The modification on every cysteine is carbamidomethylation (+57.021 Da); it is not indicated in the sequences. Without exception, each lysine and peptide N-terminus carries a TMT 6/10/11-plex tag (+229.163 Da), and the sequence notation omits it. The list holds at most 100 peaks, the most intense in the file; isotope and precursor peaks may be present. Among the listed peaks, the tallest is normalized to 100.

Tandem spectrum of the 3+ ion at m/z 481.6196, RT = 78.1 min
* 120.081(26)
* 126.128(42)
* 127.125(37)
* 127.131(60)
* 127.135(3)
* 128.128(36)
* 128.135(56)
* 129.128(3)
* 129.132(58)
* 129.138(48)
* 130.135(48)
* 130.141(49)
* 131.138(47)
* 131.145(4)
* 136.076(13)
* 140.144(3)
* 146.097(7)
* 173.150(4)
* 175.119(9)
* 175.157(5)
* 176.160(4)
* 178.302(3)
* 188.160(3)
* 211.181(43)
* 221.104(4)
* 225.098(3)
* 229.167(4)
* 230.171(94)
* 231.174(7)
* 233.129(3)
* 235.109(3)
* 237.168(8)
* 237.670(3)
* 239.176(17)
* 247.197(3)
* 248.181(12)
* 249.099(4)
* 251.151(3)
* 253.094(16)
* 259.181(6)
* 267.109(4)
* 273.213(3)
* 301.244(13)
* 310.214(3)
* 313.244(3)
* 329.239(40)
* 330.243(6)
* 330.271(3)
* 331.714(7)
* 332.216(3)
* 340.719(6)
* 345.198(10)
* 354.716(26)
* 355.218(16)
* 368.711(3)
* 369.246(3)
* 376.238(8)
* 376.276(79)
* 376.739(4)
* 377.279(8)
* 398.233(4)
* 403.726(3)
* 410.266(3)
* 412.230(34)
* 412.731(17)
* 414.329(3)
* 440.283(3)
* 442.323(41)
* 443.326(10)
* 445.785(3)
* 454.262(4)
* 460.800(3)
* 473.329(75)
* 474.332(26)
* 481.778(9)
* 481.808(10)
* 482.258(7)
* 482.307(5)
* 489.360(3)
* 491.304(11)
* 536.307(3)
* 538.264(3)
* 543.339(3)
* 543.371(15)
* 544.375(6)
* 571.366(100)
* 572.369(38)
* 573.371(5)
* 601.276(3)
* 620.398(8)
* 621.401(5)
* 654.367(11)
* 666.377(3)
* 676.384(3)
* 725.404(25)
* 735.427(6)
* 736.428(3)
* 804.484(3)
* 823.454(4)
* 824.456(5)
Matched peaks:
ion	m/z
y1 +K	376.28
y2 +P	473.33
y2++	237.17
y3 +F	620.40
y4 +D	735.43
b1 +V	329.24
b2 +L	442.32
b3 +E	571.37
b4++ +H	354.72
b5 +D	823.45
b5++	412.23
a1	301.24
a2	414.33
a3	543.37
internal HD-CO	225.10
internal EH-H2O	249.10
internal HD	253.09
internal EH	267.11
Imm-F	120.08
cleaved tag	230.17
tag reporter	126.13
tag reporter	127.13
tag reporter	127.13
tag reporter	127.14
tag reporter	128.13
tag reporter	128.14
tag reporter	129.13
tag reporter	129.13
tag reporter	129.14
tag reporter	130.14
tag reporter	130.14
tag reporter	131.14
tag reporter	131.15
cleaved tag 13C	231.17
y2++ 13C	237.67
b1 13C	330.24
b4++ 13C	355.22
y1 13C	377.28
b5++ 13C	412.73
b2 13C	443.33
y2 13C	474.33
a3 13C	544.38
b3 13C	572.37
b3 13C2	573.37
y3 13C	621.40
y4 13C	736.43
Peptide: VLEHDFPK (99%)
Modifications: only the fixed ones | Intensity explained: 79% | Cleavages seen: 7 of 7 | Protein match: FERM domain-containing protein 4A (Frmd4a, Q8BIE6) | Protein positions: 66-73 | Taxon: Mus musculus | Neutral mass: 1441.837 Da | Order not shown by the fragments: none

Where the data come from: Sampled organism(s): Mus musculus. The sample: material: spinal cord, Triton X-100 insoluble fraction; extract: 0.5% Triton X-100 insoluble fraction. Proteins were cut into peptides with trypsin. The measurements were made on Orbitrap Fusion Lumos.